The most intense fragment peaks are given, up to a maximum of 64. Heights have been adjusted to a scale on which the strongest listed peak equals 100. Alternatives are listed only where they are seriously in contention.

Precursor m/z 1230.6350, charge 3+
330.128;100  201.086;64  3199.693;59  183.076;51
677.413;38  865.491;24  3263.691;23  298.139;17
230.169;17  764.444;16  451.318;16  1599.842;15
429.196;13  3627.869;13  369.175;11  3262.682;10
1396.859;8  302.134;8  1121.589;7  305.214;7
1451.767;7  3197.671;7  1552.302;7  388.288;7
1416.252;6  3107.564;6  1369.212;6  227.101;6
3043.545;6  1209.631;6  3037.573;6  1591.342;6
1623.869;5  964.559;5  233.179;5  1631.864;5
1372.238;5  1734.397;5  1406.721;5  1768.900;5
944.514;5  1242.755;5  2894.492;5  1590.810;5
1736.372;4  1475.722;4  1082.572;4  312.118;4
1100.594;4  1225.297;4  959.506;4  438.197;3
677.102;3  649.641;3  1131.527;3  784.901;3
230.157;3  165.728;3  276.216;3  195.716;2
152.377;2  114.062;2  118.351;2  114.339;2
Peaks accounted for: 451.318: y1, 677.413: y3, 764.444: y4, 865.491: y5, 964.559: y6, 1396.859: y7, 201.086: b2, 330.128: b3, 429.196: b4, 3197.671: y21-CH4SO, 183.076: b2-H2O, 312.118: b3-H2O, 302.134: a3, 227.101: internal PE, 298.139: internal PEA, 369.175: internal PEAA, 305.214: cleaved tag
Best candidate: (ac)-SAEVPEAASAEEQK(tmtpro)EM(ox)EDK(tmtpro)VTSPEK(tmtpro) - strong, 90%
Modifications: acetylation on the N-terminus, a TMTpro tag on K14, oxidation on M16, a TMTpro tag on K19 and a TMTpro tag on K25
Formula: C138[13C]21H260N32[15N]6O58S
Mass error: +0.6 ppm
Matched intensity: 55%
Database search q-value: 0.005
Precursor neutral mass: 3688.883 Da
Residues whose order the peaks leave open: S1-A2, P5-D18, P23-E24

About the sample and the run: The sample material stems from Mus musculus. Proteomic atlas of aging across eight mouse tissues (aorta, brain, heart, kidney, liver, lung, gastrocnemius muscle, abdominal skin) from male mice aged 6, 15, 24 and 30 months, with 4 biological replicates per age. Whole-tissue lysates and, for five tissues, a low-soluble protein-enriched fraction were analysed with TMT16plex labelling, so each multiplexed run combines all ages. Protein cleavage by trypsin. The instrument used was Orbitrap Fusion Lumos.